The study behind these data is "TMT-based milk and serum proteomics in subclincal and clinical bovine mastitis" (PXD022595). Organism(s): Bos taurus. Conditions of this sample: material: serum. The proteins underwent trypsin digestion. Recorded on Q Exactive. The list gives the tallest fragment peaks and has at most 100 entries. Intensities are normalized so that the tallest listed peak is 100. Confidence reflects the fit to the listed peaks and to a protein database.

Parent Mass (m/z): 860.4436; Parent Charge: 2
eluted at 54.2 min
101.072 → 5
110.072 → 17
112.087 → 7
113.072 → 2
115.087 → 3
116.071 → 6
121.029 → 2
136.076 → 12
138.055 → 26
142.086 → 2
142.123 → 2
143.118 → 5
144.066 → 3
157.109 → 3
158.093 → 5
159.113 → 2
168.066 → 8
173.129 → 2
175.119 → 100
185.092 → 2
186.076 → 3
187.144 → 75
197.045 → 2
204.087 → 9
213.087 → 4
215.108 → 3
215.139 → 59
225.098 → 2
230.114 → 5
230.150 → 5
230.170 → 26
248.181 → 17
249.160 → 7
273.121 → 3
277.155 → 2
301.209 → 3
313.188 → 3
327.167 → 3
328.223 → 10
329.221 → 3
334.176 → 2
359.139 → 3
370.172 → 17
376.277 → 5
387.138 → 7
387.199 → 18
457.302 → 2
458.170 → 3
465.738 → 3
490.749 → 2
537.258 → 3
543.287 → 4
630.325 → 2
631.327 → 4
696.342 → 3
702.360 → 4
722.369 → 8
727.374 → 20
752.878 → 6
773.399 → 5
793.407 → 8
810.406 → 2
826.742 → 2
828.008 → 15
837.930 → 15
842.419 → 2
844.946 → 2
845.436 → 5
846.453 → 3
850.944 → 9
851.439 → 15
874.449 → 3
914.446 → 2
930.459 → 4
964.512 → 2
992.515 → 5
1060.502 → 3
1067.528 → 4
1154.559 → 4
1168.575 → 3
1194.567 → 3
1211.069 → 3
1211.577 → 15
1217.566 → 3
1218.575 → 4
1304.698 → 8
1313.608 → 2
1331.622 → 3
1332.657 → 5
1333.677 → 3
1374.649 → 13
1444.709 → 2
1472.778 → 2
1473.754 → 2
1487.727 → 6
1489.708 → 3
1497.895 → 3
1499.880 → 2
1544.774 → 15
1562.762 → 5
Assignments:
* 112.09 = R-NH3 immonium
* 136.08 = Y immonium
* 157.11 = y1-H2O
* 158.09 = y1-NH3
* 175.12 = y1
* 185.09 = internal PS
* 187.14 = a2
* 213.09 = internal PD
* 215.14 = b2
* 249.16 = internal IY-CO
* 273.12 = y2-NH3
* 277.16 = internal IY
* 328.22 = b3
* 334.18 = internal IYG
* 370.17 = y3-NH3
* 387.20 = y3
* 543.29 = y5
* 630.33 = y6
* 727.37 = y7
* 851.44 = precursor-H2O²⁺
* 1154.56 = y11-H2O
* 1211.58 = y12-H2O
* 1333.68 = b13
* 1374.65 = y13-H2O
* 1487.73 = y14-H2O
Suggested sequence: TIIYGDSSRPSGVPDR (confidence 50%)
Measured neutral mass: 1718.873 Da